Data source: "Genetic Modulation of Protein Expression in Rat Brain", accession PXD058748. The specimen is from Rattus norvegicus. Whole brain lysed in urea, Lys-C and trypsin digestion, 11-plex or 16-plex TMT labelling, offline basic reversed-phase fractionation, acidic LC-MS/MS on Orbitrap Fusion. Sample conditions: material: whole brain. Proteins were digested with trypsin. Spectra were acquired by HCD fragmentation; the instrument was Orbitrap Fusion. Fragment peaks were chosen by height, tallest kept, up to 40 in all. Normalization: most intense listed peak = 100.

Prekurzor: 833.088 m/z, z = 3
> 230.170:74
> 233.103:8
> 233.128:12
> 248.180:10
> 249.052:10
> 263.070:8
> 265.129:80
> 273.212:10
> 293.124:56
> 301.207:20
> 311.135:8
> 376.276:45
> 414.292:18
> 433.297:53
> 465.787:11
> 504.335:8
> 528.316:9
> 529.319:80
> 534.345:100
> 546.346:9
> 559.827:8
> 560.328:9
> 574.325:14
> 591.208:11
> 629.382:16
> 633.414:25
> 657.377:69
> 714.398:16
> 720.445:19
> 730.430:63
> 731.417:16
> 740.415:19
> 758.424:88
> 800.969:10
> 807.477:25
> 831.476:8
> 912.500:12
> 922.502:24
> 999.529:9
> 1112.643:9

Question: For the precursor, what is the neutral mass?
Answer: 2496.242 Da, i.e. (m/z − 1.00728) × 3.

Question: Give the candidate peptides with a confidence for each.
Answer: [TMT6plex]-ALDQTPGSSM[Oxidation]DNLDSSVTGK[TMT6plex]
Confidence: 99%

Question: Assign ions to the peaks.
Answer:
230.170 → tag ion
263.070 → int M[Oxidation]D
273.212 → a(1)+
301.207 → b(1)+
376.276 → y(1)+
414.292 → b(2)+
433.297 → y(2)+
529.319 → b(3)+
534.345 → y(3)+
591.208 → int PGSSM[Oxidation]D
629.382 → a(4)+
633.414 → y(4)+
657.377 → b(4)+
720.445 → y(5)+
730.430 → a(5)+
740.415 → b(5)-H2O+
758.424 → b(5)+
807.477 → y(6)+
912.500 → b(7)+
922.502 → y(7)+
999.529 → b(8)+

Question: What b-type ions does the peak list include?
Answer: b1, b2, b3, b4, b5, b7 and b8.

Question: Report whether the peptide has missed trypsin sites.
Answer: None present.